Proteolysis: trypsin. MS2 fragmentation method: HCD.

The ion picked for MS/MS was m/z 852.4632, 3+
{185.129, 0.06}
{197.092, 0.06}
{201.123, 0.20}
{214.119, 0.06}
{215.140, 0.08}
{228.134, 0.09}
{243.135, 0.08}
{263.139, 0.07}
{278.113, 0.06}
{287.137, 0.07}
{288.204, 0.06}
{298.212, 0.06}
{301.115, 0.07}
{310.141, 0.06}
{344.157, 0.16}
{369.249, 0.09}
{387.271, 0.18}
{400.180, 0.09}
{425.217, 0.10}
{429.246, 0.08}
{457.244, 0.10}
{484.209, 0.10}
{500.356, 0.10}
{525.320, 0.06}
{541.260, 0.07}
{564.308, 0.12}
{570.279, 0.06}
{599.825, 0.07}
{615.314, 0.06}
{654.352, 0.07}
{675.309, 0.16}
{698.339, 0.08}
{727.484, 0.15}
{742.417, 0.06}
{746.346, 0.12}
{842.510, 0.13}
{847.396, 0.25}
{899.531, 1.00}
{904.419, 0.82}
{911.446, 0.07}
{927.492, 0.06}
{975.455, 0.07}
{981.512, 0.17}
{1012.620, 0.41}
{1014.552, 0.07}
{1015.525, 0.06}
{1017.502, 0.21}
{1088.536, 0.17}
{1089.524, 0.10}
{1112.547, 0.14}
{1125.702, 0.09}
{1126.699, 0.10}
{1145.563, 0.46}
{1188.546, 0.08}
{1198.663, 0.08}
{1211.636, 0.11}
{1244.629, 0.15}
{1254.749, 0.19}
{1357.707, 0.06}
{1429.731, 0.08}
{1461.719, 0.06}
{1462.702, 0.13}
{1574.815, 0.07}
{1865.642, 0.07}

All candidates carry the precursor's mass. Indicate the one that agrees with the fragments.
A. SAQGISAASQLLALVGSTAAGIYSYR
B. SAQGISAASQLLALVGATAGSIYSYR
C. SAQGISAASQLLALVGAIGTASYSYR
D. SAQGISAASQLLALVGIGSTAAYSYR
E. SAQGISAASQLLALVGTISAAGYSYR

Option C. Series b and y, matched ions: 10 for A, 11 for B, 15 for C, 11 for D and 10 for E.

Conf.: probable
Peak identities: 904.42 y8 | 1145.56 y11 | 847.40 y7 | 1017.50 y9 | 1088.54 y10 | 344.16 b4 | 675.31 y5 | 1244.63 y12 | 746.35 y6 | 425.22 y3 | 457.24 b5 | 228.13 internal-VGA | 1198.66 b13 | 429.25 a5 | 287.14 b3 | 298.21 internal-LLA | 1357.71 y13 | 615.31 b7
Likely interfering peptide: VNPTELEQYNIEILGDNLIVIR, charge 3, m/z 852.47; its peaks: 214.12 b2 | 288.20 y2 | 387.27 y3 | 500.36 y4 | 541.26 b5 | 727.48 y6 | 842.51 y7 | 899.53 y8 | 911.45 b8 | 1012.62 y9 | 1125.70 y10 | 1254.75 y11